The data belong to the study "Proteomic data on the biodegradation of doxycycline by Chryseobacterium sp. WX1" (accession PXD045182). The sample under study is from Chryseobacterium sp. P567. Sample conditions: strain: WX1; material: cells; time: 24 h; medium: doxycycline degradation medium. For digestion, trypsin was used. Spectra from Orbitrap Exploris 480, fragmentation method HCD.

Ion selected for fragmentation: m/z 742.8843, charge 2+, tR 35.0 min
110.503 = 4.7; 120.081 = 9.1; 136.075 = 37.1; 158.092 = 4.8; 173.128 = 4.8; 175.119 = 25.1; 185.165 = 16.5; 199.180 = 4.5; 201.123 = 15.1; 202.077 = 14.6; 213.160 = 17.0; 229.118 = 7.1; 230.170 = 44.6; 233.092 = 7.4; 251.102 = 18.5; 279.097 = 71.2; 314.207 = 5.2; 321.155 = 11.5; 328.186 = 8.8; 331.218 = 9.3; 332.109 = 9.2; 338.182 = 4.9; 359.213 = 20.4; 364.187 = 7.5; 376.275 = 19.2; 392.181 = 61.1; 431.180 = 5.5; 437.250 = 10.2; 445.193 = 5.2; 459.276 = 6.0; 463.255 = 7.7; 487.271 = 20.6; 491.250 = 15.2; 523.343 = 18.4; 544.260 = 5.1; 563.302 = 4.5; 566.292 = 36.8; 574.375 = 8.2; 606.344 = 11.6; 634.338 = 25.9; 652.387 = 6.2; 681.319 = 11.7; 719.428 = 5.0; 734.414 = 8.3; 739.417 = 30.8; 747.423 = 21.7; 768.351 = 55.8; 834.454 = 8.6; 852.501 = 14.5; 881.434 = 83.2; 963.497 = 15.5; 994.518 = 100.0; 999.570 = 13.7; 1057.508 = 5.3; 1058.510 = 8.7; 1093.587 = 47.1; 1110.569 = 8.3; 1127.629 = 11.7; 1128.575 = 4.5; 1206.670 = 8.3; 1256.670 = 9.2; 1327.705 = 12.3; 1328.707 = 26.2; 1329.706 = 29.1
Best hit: YDIVIISDEVYR
Reliability: 0.99
Theoretical neutral mass: 1483.7559 Da
Explained intensity: 60%
Cleavages seen: 10 of 11
Residues the ladder does not order: Y1-D2
Annotated peaks:
mz,ion
136.075,Y immonium
158.092,y1-NH3
173.128,int(IS-CO)
175.119,y1
185.165,int(IV-CO)
201.123,int(IS)
213.160,int(IV)
229.118,int(DI)
251.102,a2
279.097,b2
314.207,int(IIS)
321.155,y2-NH3
328.186,int(DIV)
332.109,int(SDE)
338.182,y2
364.187,a3
392.181,b3
431.180,int(SDEV)
437.250,y3
445.193,int(ISDE)
463.255,a4
491.250,b4
566.292,y4
681.319,y5
768.351,y6
881.434,y7
994.518,y8
1093.587,y9
1206.670,y10